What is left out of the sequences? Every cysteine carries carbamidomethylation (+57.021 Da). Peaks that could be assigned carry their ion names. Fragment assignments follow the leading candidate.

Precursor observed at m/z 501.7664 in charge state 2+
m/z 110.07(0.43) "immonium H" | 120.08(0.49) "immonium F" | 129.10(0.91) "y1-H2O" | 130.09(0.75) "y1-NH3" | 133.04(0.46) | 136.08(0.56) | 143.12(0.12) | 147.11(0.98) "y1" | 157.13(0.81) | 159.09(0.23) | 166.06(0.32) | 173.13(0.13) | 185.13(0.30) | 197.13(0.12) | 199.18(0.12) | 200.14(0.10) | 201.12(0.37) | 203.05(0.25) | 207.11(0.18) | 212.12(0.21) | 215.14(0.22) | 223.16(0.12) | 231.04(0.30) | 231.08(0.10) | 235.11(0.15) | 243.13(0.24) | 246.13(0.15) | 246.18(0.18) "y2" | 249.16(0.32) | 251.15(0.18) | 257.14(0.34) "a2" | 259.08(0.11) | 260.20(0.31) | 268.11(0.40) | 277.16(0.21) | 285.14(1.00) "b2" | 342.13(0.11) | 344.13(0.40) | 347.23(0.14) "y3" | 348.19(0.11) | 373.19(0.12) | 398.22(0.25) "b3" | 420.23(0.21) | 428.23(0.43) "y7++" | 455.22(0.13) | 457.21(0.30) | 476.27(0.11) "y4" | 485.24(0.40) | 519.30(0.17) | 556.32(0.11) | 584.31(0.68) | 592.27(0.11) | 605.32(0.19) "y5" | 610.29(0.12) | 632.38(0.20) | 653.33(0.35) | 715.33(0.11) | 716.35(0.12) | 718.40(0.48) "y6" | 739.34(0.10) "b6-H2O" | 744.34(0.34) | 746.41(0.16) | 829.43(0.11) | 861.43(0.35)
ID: FHLEETVK [very high]
Calculated monoisotopic mass: 1001.5182 Da
Precursor error: +0.1 ppm
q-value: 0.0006
Precursor neutral mass: 1001.518 Da

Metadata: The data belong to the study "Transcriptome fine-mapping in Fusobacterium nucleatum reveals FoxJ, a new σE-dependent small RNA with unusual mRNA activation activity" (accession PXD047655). This sample is of Fusobacterium nucleatum subsp. nucleatum ATCC 23726 origin. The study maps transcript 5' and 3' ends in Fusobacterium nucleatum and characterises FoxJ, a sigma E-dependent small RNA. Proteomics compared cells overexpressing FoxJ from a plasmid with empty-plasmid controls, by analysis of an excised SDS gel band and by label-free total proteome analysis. Sample conditions: strain: ATCC 23726; material: cells; genome: NZ_CP028109.1. Cleaved with trypsin. The spectra come from Orbitrap Fusion, and fragmentation was by HCD.